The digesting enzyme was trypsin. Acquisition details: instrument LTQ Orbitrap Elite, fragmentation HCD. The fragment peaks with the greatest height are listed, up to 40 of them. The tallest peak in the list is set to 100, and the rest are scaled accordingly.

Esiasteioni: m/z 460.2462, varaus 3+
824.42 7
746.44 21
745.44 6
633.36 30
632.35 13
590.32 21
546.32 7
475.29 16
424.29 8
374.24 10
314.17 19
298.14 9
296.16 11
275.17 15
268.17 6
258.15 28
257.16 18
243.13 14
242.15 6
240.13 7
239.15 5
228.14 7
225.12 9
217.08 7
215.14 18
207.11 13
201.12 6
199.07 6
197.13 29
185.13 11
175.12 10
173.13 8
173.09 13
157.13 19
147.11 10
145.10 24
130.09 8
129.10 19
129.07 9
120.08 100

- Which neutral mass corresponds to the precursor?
  Neutral mass = 3 × (m/z − 1.00728) = 1377.717 Da.

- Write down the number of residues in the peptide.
  12 residues in total.

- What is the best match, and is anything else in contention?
  ELALQSFDTVQK - confident

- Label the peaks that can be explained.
  120.08 = immonium F; 258.15 = y2-NH3; 590.32 = y5; 157.13 = int(LA-CO); 129.10 = y1-H2O; 314.17 = b3; 215.14 = a2; 257.16 = y2-H2O; 475.29 = y4; 275.17 = y2; 243.13 = b2; 296.16 = b3-H2O; 185.13 = int(LA); 147.11 = y1; 374.24 = y3; 225.12 = b2-H2O; 130.09 = y1-NH3; 173.13 = int(TV-CO); 217.08 = int(DT); 228.14 = int(VQ); 824.42 = y7; 201.12 = int(TV); 199.07 = int(DT-H2O); 242.15 = int(LQ)

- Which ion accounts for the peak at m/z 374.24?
  Ion: y3. m/z: 374.24. Corresponds to the last 3 residues (VQK), charge 1+.

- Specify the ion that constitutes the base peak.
  The identity of the m/z 120.08 peak is immonium F: the immonium ion of phenylalanine.

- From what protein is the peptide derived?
  ATP-dependent DNA helicase DDX31 (DDX31, Q9H8H2), residues 316 to 327.